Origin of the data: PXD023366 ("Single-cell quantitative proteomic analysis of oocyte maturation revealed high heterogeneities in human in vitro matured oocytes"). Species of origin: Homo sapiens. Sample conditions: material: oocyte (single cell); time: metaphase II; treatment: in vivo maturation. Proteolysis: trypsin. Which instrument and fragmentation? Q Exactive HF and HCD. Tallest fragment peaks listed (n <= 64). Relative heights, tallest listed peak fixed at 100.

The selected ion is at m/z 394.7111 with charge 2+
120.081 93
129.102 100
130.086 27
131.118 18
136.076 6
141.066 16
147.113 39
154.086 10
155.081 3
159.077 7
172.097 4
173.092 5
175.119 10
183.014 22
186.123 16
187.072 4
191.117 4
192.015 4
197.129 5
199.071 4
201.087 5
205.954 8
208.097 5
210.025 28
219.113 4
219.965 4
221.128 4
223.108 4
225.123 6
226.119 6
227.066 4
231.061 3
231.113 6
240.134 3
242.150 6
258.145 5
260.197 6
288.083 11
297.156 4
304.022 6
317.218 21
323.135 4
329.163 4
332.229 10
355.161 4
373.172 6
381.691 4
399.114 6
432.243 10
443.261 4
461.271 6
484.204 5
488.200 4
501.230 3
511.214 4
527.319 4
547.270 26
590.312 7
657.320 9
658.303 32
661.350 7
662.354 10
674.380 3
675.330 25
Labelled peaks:
ion	m/z
y1-H2O	129.102
y1-NH3	130.086
y1	147.113
b2-NH3	225.123
b2	242.150
y2	260.197
int. DDG	288.083
y3	317.218
y6-H2O 2+	329.163
y4	432.243
b5-H2O	511.214
y5	547.270
y6-H2O	657.320
y6-NH3	658.303
y6	675.330
Best hit: LQDDGIK, 0.99
Modified residues: none; Formula: C33H57N9O13; Theoretical neutral mass: 787.4076 Da; Bonds covered: 6 of 6; Taxon: Homo sapiens; Measured neutral mass: 787.408 Da